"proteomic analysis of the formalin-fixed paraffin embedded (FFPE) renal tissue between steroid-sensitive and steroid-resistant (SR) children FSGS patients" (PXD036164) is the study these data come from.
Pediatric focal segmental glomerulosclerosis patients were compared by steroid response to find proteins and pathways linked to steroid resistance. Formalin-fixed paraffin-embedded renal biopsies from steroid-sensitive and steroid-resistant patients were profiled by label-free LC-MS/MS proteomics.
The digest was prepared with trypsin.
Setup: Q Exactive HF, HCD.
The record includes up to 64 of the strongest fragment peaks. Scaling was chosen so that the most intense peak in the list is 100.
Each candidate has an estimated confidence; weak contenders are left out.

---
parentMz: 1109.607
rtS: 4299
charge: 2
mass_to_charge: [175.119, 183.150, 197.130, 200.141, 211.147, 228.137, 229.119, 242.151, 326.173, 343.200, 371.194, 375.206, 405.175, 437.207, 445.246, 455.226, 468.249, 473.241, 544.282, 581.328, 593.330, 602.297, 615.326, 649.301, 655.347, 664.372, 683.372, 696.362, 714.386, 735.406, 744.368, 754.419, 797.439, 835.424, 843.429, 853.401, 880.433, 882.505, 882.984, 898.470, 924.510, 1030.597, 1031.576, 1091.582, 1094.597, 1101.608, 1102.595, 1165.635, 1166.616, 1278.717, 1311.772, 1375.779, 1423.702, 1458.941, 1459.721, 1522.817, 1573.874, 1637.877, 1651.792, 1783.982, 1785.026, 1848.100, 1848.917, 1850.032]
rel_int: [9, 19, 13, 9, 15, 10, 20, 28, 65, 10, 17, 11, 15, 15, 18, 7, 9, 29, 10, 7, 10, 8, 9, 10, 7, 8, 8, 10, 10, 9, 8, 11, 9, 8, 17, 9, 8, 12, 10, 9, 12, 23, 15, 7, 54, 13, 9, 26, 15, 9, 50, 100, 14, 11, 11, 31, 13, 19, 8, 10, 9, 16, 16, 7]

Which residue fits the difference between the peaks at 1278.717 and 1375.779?
It works out to 97.062, which fits proline (P) (residue mass 97.053).

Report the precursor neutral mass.
The neutral mass is 2217.199 Da, from (m/z − 1.00728) × 2.

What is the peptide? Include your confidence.
AAVEPIDFPIAPVYAASM[Oxidation]VLK
Est. probability: 0.99
Lower-ranked matches: none found

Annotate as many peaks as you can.
y5 593.33, y6 +A 664.37, y7 +A 735.41, y8 +Y 898.47, y10 +PV 1094.60, y11 +A 1165.64, y12 +I 1278.72, y13 +P 1375.78, y14 +F 1522.82, y15 +D 1637.88, y17^2+ +PI 924.51, b3 +AAV 242.15, b4 +E 371.19, b5 +P 468.25, b6 +I 581.33, b7 +D 696.36, b8 +F 843.43, y10-CH4SO 1030.60, y13-CH4SO 1311.77, y15-CH4SO 1573.87, a4 343.20, internal VEP 326.17, internal PIDF 473.24

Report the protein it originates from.
Acetyl-CoA acetyltransferase, mitochondrial (ACAT1, P24752), residues 318 to 338.

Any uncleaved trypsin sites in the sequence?
Count: 0.

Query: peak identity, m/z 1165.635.
m/z 1165.635 is labelled y11, which refers to the last 11 residues (APVYAASMVLK), charge 1+.